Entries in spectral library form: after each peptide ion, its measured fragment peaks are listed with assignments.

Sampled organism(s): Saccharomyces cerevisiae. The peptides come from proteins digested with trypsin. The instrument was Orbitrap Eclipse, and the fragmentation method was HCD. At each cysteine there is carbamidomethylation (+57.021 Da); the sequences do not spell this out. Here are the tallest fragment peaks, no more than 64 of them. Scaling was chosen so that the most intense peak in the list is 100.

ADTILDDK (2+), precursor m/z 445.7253
peak 158.091 I=2, peak 159.076 I=5 "a2", peak 159.112 I=8, peak 166.061 I=3,
peak 169.133 I=3, peak 173.128 I=92, peak 175.118 I=5, peak 181.634 I=10,
peak 183.113 I=2, peak 185.055 I=3, peak 185.164 I=3, peak 187.071 I=9 "b2",
peak 187.144 I=8, peak 190.679 I=2, peak 197.130 I=2, peak 199.070 I=2,
peak 201.088 I=2, peak 201.123 I=26, peak 209.139 I=3, peak 215.137 I=4,
peak 216.097 I=3, peak 220.108 I=3, peak 237.134 I=10, peak 244.165 I=6,
peak 258.143 I=4, peak 262.140 I=22 "y2", peak 270.109 I=3 "b3-H2O", peak 272.161 I=3,
peak 276.156 I=3, peak 284.162 I=3, peak 288.119 I=3 "b3", peak 292.313 I=3,
peak 312.154 I=2, peak 315.128 I=4, peak 336.202 I=4, peak 355.195 I=3,
peak 374.237 I=2, peak 375.231 I=8, peak 377.165 I=15 "y3", peak 389.235 I=3,
peak 396.243 I=4, peak 400.220 I=4, peak 401.202 I=3 "b4", peak 432.204 I=3,
peak 489.065 I=3, peak 489.277 I=22, peak 490.252 I=27 "y4", peak 555.349 I=5,
peak 584.311 I=4, peak 600.307 I=4, peak 603.332 I=13 "y5", peak 613.313 I=2,
peak 618.319 I=22, peak 654.422 I=5, peak 671.351 I=5, peak 672.340 I=4,
peak 689.357 I=100, peak 697.394 I=3, peak 703.395 I=5, peak 704.385 I=17 "y6",
peak 725.398 I=5, peak 801.396 I=4 "y7-H2O", peak 819.405 I=6 "y7", peak 1051.900 I=3
Confidence: 99%